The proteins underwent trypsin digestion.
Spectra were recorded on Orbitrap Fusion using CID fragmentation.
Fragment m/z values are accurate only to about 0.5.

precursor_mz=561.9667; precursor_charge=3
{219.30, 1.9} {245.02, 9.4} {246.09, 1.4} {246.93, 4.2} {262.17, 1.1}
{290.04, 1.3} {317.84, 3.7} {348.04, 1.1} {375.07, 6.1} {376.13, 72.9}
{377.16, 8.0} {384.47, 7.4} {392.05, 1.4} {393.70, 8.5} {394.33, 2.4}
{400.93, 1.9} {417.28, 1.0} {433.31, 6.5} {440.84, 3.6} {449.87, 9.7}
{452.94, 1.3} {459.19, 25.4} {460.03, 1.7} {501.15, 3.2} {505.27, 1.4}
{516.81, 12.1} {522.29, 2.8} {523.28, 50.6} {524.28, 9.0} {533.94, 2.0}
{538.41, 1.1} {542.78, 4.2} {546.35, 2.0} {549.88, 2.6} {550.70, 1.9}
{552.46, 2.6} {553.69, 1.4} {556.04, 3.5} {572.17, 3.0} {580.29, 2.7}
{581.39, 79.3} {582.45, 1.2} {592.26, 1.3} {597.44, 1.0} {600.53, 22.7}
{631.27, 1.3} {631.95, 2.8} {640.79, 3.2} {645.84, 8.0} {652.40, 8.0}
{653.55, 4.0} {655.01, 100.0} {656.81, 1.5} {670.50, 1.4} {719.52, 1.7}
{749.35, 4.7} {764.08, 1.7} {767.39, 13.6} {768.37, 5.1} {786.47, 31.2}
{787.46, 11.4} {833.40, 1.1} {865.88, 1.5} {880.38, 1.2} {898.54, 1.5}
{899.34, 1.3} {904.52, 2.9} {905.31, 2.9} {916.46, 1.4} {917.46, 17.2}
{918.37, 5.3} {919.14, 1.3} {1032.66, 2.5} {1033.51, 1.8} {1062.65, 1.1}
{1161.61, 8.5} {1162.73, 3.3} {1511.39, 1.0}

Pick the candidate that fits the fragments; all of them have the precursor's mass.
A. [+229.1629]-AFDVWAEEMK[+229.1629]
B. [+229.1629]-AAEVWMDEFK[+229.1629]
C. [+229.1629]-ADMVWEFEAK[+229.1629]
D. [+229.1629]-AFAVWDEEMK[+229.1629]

Which one? B, [+229.1629]-AAEVWMDEFK[+229.1629]. Matched b and y ion counts: 2 for A, 17 for B, 2 for C and 5 for D.

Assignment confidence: high
Ion assignments: 376.13 -> y1+ | 523.28 -> y2+ | 652.40 -> y3+ | 767.39 -> y4+ | 449.87 -> y5++ | 542.78 -> y6++ | 501.15 -> b3+ | 600.53 -> b4+ | 786.47 -> b5+ | 393.70 -> b5++ | 917.46 -> b6+ | 459.19 -> b6++ | 1032.66 -> b7+ | 516.81 -> b7++ | 1161.61 -> b8+ | 581.39 -> b8++ | 655.01 -> b9++ | 749.35 -> y4-H2O+ | 440.84 -> y5-H2O++ | 533.94 -> y6-H2O++ | 645.84 -> b9-H2O++ | 556.04 -> prec-H2O+++ | 377.16 -> y1+ isotope | 524.28 -> y2+ isotope | 653.55 -> y3+ isotope | 768.37 -> y4+ isotope | 787.46 -> b5+ isotope | 918.37 -> b6+ isotope | 1033.51 -> b7+ isotope | 1162.73 -> b8+ isotope